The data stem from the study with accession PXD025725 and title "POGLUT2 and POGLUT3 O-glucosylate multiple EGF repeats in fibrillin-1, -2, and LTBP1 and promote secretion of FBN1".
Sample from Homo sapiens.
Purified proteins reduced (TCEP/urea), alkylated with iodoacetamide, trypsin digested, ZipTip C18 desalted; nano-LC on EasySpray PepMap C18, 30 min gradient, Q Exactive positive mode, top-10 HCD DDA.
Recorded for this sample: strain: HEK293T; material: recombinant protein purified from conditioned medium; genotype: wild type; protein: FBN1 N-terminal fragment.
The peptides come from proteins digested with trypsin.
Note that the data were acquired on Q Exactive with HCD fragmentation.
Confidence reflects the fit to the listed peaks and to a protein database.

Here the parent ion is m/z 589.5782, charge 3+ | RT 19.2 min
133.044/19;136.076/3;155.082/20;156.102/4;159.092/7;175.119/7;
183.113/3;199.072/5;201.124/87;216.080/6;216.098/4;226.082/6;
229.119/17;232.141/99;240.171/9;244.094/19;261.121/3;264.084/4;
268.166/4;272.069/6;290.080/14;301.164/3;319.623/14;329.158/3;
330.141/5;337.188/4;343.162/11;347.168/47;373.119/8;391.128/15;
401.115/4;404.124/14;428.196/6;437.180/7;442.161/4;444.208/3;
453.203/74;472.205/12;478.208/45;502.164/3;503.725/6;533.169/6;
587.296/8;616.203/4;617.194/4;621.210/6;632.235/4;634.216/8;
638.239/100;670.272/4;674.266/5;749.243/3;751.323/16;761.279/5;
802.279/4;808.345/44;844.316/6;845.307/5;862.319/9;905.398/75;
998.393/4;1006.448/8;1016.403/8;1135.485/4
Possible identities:
- DINEC(cam)ETPGIC(cam)MN(deam)GR [99%]
Chemical formula: C68H111N21O28S3 | Error: +3.3 ppm | Matched intensity: 89% | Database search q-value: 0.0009 | From protein: Fibrillin-1 (FBN1, P35555) | Location: 613-627 | Protein's organism: Homo sapiens | Precursor neutral mass: 1765.713 Da | Stretches of unproven order: D1-I2
Matched peaks:
mz,ion
133.044,imm(C(cam))
155.082,internal PG
175.119,y_1+
201.124,a_2+
216.098,internal NE-CO
226.082,internal NE-H2O
229.119,b_2+
232.141,y_2+
244.094,internal NE
268.166,internal PGI
272.069,internal EC(cam)-H2O
290.080,internal EC(cam)
319.623,y_5++
329.158,y_3-H2O+
330.141,y_3-NH3+
343.162,b_3+
347.168,y_3+
373.119,internal C(cam)ET-H2O
391.128,internal C(cam)ET
404.124,internal NEC(cam)
428.196,internal PGIC(cam)
444.208,a_4+
453.203,y_8++
472.205,b_4+
478.208,y_4+
503.725,y_9++
533.169,internal NEC(cam)E
621.210,y_5-NH3+
632.235,b_5+
638.239,y_5+
674.266,internal PGIC(cam)MN(deam)
751.323,y_6+
761.279,b_6+
808.345,y_7+
844.316,b_7-H2O+
845.307,b_7-NH3+
862.319,b_7+
905.398,y_8+
998.393,b_9-H2O+
1006.448,y_9+
1016.403,b_9+
1135.485,y_10+